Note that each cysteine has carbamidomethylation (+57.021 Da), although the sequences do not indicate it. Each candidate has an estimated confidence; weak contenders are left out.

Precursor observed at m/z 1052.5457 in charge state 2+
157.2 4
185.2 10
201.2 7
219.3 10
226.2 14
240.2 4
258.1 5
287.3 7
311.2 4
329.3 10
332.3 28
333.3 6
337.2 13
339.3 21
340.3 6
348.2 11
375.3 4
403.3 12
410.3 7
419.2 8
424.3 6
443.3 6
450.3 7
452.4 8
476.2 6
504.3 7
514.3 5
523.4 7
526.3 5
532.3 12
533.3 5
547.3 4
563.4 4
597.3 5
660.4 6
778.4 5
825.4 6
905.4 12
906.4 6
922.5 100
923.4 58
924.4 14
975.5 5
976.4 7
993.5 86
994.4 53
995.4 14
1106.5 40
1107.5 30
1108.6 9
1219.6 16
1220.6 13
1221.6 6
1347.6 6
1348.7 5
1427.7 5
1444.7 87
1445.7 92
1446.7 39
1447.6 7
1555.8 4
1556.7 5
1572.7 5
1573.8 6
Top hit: ALFAEQPQLIAPGGNAYTSR
Confidence in the match: 99%
Precursor error: +0.9 ppm | Share of listed intensity explained: 72% | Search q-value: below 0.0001 | Taxon: Trichodesmium erythraeum | Measured neutral mass: 2103.077 Da
Peak annotations: {"b2": 185.2, "b3": 332.3, "a4": 375.3, "b4": 403.3, "a5": 504.3, "b5-H2O": 514.3, "y4": 526.3, "b5": 532.3, "b5 M+1": 533.3, "y5": 597.3, "b6": 660.4, "y8": 825.4, "y9-NH3": 905.4, "y9-NH3 M+1": 906.4, "y9": 922.5, "y9 M+1": 923.4, "y10-H2O": 975.5, "y10-NH3": 976.4, "y10": 993.5, "y10 M+1": 994.4, "y11": 1106.5, "y11 M+1": 1107.5, "y12": 1219.6, "y12 M+1": 1220.6, "y13": 1347.6, "y13 M+1": 1348.7, "y14-NH3": 1427.7, "y14": 1444.7, "y14 M+1": 1445.7, "y15-NH3": 1555.8, "y15": 1572.7, "y15 M+1": 1573.8}

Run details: Taxon: Trichodesmium erythraeum IMS101. The proteins were cleaved with trypsin. Acquisition was done on Orbitrap Fusion. Low-resolution MS/MS; allow 0.5 m/z on fragment masses.